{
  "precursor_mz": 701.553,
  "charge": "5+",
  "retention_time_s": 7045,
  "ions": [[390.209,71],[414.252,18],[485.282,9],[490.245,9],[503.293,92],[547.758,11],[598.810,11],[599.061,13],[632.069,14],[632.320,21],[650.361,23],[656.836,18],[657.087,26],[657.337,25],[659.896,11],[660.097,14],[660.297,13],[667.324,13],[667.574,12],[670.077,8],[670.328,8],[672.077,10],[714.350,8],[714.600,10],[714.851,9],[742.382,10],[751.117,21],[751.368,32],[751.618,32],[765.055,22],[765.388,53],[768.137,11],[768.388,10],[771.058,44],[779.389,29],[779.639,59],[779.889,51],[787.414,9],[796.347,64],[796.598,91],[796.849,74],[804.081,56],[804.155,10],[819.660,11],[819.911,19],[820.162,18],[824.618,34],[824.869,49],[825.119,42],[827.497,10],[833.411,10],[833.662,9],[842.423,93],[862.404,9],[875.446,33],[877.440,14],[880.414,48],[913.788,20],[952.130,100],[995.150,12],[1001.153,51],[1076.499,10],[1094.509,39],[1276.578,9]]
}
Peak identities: {"390.209": "y_3", "503.293": "y_4", "650.361": "y_5", "765.388": "y_6", "880.414": "y_7", "490.245": "y_8^2", "1094.509": "y_9", "547.758": "y_9^2", "877.440": "y_23^3", "771.058": "b_20^3", "804.081": "b_21^3", "842.423": "b_22^3", "875.446": "b_23^3", "913.788": "b_24^3", "952.130": "b_25^3", "1001.153": "b_26^3", "485.282": "y_4-H2O", "862.404": "y_7-H2O", "1076.499": "y_9-H2O"}
Matches:
1) DIKPEYQYMPRPGLRPAPNSVDVDDFINTR, 0.90
Modifications: none
Intensity explained: 44%
Bonds covered: 9 of 29
Neutral mass: 3502.729 Da

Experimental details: Source species: Mus musculus. Synaptosomes cross-linked with 1 mM DSSO, urea denaturation, DTT/iodoacetamide, Lys-C and trypsin digestion, C18 desalting, SCX fractionation; C18 reversed-phase LC, Orbitrap Fusion CID-MS2-MS3-ETD-MS2. Experimental condition: material: hippocampal synaptosomes; treatment: DSSO cross-linking. Digestion protease: trypsin. Acquisition: CID on LTQ Orbitrap.